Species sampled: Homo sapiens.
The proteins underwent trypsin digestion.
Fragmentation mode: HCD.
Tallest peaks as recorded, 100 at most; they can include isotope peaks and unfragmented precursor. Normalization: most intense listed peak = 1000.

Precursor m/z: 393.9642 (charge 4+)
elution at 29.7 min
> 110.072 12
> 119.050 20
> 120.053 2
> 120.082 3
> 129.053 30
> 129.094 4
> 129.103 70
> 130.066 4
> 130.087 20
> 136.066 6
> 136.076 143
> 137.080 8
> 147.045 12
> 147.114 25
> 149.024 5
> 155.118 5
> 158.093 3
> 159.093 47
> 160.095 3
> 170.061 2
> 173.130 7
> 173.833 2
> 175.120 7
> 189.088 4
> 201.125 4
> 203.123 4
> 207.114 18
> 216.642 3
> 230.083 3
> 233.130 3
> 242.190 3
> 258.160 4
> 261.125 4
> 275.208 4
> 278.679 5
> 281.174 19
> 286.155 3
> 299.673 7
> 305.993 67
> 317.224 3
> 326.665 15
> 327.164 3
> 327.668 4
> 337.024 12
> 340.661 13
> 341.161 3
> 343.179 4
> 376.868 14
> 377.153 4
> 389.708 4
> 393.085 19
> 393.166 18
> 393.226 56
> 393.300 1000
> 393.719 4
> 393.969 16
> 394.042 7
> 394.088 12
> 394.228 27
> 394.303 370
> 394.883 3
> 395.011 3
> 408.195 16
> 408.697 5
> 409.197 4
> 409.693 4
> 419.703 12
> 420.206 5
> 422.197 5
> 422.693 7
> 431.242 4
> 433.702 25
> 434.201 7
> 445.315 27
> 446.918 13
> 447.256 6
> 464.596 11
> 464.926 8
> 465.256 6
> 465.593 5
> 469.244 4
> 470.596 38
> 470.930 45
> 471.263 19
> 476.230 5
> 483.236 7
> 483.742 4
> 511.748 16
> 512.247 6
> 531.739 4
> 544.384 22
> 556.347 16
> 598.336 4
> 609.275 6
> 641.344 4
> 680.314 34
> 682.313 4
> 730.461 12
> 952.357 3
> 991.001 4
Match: YAGREEHWVGLKK
Chance of being right: 99%
Competing matches: nothing close
Chemical formula: C72H109N21O19
Calculated monoisotopic mass: 1571.8209 Da
Mass error: +4.3 ppm
Explained intensity: 21%
Cleavages seen: 7 of 12
Protein's organism: Homo sapiens
Measured neutral mass: 1571.828 Da
Order not fixed by the main ion series: G3-H7, G10-L11
Identified fragments:
| m/z | ion |
|---|---|
| 110.072 | immonium H |
| 129.103 | y1-18 |
| 130.087 | y1-17 |
| 136.076 | immonium Y |
| 137.080 | immonium Y iso1 |
| 147.114 | y1 |
| 159.093 | immonium W |
| 160.095 | immonium W iso1 |
| 207.114 | a2 |
| 275.208 | y2 |
| 343.179 | internal-WVG |
| 389.708 | prec-17(4+) |
| 422.197 | b7(2+) |
| 445.315 | y4 |
| 446.918 | y11(3+) |
| 447.256 | y11(3+) iso1 |
| 470.596 | y12(3+) |
| 470.930 | y12(3+) iso1 |
| 471.263 | y12(3+) iso2 |
| 544.384 | y5 |
| 730.461 | y6 |